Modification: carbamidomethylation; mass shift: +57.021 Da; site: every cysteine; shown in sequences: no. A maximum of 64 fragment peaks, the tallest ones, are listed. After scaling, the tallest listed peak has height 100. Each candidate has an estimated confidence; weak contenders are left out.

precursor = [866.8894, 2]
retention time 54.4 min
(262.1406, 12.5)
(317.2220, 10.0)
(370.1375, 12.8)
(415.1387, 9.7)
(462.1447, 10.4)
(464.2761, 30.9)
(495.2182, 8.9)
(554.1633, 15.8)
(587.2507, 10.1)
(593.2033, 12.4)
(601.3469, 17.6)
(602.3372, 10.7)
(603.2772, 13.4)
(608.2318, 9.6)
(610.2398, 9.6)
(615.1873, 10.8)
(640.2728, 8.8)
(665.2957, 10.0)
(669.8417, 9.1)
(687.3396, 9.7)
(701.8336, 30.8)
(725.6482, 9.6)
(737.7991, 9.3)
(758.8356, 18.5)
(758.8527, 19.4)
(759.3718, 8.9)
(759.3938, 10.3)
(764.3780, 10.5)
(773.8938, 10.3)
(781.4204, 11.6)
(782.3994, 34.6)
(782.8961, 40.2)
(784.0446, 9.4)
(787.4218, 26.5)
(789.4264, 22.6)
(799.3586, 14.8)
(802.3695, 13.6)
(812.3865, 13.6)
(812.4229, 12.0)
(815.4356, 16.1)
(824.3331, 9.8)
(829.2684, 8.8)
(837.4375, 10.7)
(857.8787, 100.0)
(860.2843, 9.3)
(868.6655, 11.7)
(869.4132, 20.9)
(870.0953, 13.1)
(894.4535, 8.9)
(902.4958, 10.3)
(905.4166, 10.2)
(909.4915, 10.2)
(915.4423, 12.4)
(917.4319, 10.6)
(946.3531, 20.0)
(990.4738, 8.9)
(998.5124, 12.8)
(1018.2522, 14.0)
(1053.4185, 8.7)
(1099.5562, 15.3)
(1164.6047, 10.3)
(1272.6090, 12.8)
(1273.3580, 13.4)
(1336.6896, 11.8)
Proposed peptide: ESNEEEQ(+0.98)VWHFLGK
Confidence: 0.35
Lower-ranked matches: ESN(+0.98)EEEQVWHFLGK, 0.15
Neutral mass: 1731.764 Da
Peak identities (best match): y5 at 601.3469, y11^2 at 701.8336, y12^2 at 758.8527, y6 at 787.4218, y13^2 at 802.3695, parent-H2O^2 at 857.8787, b8 at 946.3531, y8-NH3 at 998.5124

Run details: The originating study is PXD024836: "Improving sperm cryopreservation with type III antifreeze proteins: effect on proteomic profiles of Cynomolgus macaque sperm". The sample: organism: Macaca fascicularis; material: sperm. Digest: trypsin. Note that the instrument was timsTOF Pro.